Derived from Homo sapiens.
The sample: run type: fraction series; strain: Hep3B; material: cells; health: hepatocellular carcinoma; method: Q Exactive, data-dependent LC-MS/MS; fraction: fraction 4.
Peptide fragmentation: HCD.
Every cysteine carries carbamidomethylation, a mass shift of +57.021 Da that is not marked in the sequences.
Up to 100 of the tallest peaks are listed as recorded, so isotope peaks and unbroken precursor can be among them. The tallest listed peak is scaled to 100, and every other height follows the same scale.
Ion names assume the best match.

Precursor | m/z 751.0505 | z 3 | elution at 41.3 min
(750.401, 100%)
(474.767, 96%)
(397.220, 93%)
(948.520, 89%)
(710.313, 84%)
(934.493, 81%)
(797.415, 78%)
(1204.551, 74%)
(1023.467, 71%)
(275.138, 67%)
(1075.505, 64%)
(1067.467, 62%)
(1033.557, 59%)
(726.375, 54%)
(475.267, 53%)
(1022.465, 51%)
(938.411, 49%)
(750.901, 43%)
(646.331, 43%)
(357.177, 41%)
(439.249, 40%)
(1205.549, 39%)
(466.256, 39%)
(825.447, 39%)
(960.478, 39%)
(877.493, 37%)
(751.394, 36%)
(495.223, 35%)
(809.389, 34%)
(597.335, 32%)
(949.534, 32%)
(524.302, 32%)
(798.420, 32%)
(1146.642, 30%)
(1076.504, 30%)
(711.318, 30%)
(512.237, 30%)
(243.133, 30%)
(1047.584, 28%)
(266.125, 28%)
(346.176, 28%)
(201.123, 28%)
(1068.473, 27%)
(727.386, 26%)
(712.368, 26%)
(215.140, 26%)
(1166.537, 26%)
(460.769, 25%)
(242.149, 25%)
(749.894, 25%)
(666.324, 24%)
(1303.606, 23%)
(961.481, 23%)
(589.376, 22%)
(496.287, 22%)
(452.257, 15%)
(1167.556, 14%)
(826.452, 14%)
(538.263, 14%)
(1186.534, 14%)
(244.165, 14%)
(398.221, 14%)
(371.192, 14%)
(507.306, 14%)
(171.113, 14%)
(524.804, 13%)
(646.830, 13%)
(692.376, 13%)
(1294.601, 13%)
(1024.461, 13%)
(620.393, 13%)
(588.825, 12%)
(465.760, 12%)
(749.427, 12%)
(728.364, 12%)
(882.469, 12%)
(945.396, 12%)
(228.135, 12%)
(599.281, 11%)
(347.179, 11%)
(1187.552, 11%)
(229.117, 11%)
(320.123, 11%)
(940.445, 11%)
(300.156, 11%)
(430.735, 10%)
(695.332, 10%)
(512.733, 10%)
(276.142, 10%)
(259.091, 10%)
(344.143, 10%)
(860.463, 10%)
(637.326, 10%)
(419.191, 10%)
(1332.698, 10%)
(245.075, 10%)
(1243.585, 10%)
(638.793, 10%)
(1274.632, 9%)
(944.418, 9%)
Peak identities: 397.220 y3 +HQL, 496.287 y4 +V, 597.335 y5 +T, 726.375 y6 +E, 797.415 y7 +A, 960.478 y8 +Y, 1075.505 y9 +D, 538.263 y9^2, 1204.551 y10 +E, 1303.606 y11 +V, 507.306 b4, 620.393 b5 +L, 749.427 b6 +E, 877.493 b7 +Q, 439.249 b7^2, 948.520 b8 +A, 474.767 b8^2, 1047.584 b9 +V, 524.302 b9^2, 588.825 b10^2 +E, 646.331 b11^2 +D, 242.149 y2-18, 243.133 y2-17, 1186.534 y10-18, 860.463 b7-17, 430.735 b7-17^2, 465.760 b8-18^2, 466.256 b8-17^2, 1274.632 b11-17, 637.326 b11-18^2, 171.113 int. AV, 201.123 int. TV, 229.117 int. VE, 245.075 int. ED, 266.125 int. HQ, 300.156 int. AVE, 344.143 int. VED, 371.192 int. LEQ, 398.221 y3 M+1, 475.267 b8^2 M+1, 524.804 b9^2 M+1, 646.830 b11^2 M+1, 798.420 y7 M+1, 961.481 y8 M+1, 1076.504 y9 M+1, 1205.549 y10 M+1
Assignment: KHQILEQAVEDYAETVHQL
Match probability: 99%
Elemental formula: C99H155N27O33
Monoisotopic mass: 2250.1281 Da
Explained intensity: 48%
Backbone bonds with an ion: 13 of 18
From protein: Spectrin beta chain, non-erythrocytic 1 (SPTBN1, Q01082)
Organism: Homo sapiens
Observed mass: 2250.130 Da
Order taken from the database: K1-I4, H17-L19